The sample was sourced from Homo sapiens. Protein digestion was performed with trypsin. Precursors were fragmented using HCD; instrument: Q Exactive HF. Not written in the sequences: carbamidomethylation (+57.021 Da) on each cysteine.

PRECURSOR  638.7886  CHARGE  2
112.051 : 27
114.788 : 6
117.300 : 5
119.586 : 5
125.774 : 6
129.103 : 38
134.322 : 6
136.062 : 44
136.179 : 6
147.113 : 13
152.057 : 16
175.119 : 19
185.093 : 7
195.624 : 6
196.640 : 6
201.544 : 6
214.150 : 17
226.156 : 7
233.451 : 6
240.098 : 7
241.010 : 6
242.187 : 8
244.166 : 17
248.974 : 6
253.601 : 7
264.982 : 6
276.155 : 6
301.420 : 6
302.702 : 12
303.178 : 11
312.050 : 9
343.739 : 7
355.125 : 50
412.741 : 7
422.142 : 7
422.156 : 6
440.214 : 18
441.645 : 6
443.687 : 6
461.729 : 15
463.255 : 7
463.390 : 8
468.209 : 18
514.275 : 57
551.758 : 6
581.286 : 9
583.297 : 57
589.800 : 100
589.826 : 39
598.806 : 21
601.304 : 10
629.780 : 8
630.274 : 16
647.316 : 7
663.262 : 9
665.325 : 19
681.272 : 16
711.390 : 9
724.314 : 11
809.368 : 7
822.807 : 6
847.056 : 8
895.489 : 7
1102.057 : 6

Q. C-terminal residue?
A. R = arginine.

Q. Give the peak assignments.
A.
589.800 → prec-H3PO4 2+
583.297 → y5-H3PO4
514.275 → y4
355.125 → b3
665.325 → b6-H3PO4
175.119 → y1
468.209 → b4
440.214 → a4
630.274 → prec-NH3 2+
681.272 → y5
461.729 → y7 2+
303.178 → y2
663.262 → y5-H2O
711.390 → y6-H3PO4
629.780 → prec-H2O 2+
242.187 → internal LK
412.741 → y7-H3PO4 2+
240.098 → b2
809.368 → y6

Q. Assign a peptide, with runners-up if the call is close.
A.
* [Gln->pyro-Glu]-QQDLKS[Phospho]PNQR: 0.99

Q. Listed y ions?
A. y1, y2, y4, y5, y6 and y7.

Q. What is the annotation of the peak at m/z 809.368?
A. It is y6 at m/z 809.368: the last 6 residues (KSPNQR), charge 1+.

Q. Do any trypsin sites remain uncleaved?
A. Number missed: 1, directly after K5.

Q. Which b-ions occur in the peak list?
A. b2, b3 and b4.